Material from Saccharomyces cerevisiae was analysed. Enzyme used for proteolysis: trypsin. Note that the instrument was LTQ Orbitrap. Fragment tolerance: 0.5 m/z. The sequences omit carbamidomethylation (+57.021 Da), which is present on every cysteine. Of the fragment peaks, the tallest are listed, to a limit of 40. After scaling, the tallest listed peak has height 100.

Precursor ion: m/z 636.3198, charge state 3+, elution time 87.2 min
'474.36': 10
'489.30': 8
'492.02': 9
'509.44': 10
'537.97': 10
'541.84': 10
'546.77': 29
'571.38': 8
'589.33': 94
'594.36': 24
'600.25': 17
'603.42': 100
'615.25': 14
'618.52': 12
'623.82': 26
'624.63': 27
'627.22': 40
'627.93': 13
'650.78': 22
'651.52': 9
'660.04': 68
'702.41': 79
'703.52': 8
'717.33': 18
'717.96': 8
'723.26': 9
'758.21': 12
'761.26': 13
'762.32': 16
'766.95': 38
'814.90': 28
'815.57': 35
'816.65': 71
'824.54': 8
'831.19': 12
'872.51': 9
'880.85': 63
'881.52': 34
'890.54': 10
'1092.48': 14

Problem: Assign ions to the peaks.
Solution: y4 at 474.36, y5 at 589.33, y6 at 702.41, y7 at 815.57, y9++ at 509.44, y11++ at 623.82, b6 at 761.26, b7 at 890.54, b8++ at 489.30, b9 at 1092.48, b9++ at 546.77, b10++ at 603.42, b11++ at 660.04, b12++ at 717.33, b13++ at 766.95, b14++ at 816.65, b15++ at 880.85, b9-H2O++ at 537.97, b10-H2O++ at 594.36, b11-H2O++ at 650.78, y6 iso1 at 703.52

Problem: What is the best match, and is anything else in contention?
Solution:
  THPYYVESDLLDVVEK (confidence 0.99)

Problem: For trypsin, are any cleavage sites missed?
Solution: There are none.

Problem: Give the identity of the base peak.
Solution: m/z 603.42 is assigned as b10++, that is, the first 10 residues (THPYYVESDL), charge 2+.

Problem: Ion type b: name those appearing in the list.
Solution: b6, b7, b8, b9, b10, b11, b12, b13, b14 and b15.

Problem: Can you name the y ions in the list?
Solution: y4, y5, y6, y7, y9 and y11.